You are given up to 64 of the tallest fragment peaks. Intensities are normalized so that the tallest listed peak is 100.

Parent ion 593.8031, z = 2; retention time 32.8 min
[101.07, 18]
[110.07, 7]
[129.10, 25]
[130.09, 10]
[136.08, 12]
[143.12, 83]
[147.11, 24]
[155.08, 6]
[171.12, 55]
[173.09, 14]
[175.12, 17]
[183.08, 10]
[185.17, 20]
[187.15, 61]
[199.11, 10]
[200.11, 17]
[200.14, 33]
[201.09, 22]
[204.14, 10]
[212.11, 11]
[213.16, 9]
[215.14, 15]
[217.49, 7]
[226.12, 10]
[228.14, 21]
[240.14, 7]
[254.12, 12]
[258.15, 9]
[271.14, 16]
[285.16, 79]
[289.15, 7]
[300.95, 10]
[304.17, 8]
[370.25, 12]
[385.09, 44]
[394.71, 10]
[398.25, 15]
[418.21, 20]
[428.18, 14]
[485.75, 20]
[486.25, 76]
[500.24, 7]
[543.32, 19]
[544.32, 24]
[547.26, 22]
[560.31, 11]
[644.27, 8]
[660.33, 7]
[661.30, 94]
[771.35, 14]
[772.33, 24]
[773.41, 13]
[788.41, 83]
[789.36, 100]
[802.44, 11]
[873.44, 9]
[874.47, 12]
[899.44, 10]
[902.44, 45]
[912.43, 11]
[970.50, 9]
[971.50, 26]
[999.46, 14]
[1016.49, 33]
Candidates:
1) GLNLQNENER, 99%
Mods: none | Elemental formula: C47H79N17O19 | Calculated mass: 1185.5738 Da | Precursor mass error: +15.0 ppm | Share of listed intensity explained: 48% | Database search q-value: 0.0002 | Taxon: Carnobacterium maltaromaticum | Precursor neutral mass: 1185.592 Da
Peaks accounted for:
  175.12 y1
  304.17 y2
  418.21 y3
  547.26 y4
  661.30 y5
  789.36 y6
  902.44 y7
  1016.49 y8
  171.12 b2
  285.16 b3
  398.25 b4
  644.27 y5-NH3
  771.35 y6-H2O
  772.33 y6-NH3
  999.46 y8-NH3
  143.12 a2
  370.25 a4
  200.14 int(LN-CO)
  228.14 int(LN)
  101.07 imm(Q)

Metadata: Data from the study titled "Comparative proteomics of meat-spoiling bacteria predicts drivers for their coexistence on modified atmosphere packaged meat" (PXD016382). Recorded for this sample: material: bacterial cells; medium: meat simulation medium; time: exponential growth phase. The proteins had been digested by trypsin. Instrument and fragmentation method: Q Exactive HF-X, HCD.